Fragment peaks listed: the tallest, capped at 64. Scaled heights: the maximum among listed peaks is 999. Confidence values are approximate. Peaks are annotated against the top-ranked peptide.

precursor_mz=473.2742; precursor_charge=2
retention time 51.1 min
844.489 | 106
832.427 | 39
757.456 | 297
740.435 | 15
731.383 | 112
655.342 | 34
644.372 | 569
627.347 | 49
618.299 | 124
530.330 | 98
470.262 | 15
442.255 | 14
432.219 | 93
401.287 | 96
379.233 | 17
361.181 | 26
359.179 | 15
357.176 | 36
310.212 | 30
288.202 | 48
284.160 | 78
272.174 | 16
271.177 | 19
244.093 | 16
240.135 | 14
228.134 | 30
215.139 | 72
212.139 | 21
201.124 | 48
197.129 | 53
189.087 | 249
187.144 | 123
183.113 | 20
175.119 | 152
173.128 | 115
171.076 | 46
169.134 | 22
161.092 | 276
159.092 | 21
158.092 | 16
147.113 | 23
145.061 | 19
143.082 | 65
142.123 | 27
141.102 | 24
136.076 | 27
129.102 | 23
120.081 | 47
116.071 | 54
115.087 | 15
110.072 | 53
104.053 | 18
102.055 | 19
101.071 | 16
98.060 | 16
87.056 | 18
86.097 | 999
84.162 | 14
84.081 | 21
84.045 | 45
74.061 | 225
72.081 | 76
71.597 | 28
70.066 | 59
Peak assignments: 86.097 is L/I immonium | 644.372 is y5+ | 757.456 is y6+ | 161.092 is a2+ | 189.087 is b2+ | 74.061 is a1+ | 175.119 is y1+ | 173.128 is SI-CO internal | 844.489 is y7+ | 530.330 is y4+ | 401.287 is y3+ | 284.160 is b3-H2O+ | 627.347 is y5-NH3+ | 201.124 is SI internal | 288.202 is y2+ | 171.076 is b2-H2O+ | 84.045 is E-H2O immonium | 357.176 is INE internal | 228.134 is IN internal | 183.113 is SI-H2O internal | 102.055 is E immonium | 271.177 is y2-NH3+ | 87.056 is N immonium | 379.233 is y6++ | 244.093 is NE internal | 158.092 is y1-NH3+ | 470.262 is INEL internal | 740.435 is y6-NH3+
Best candidate: TSINELLR [90%]
Modified residues: none
Elemental formula: C40H72N12O14
Theoretical neutral mass: 944.5291 Da
Precursor error: +5.0 ppm
Explained intensity: 72%
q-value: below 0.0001
From protein: 2,3,4,5-tetrahydropyridine-2,6-dicarboxylate N-succinyltransferase (dapD, A1B507)
Species: Paracoccus denitrificans
Precursor neutral mass: 944.534 Da
Order not shown by the fragments: none

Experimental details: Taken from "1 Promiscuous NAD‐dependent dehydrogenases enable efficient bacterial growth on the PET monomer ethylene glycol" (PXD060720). Origin (species): Paracoccus denitrificans SD1. Recorded for this sample: material: cells. Digest: trypsin. Which instrument and fragmentation? Orbitrap Exploris 480 and HCD.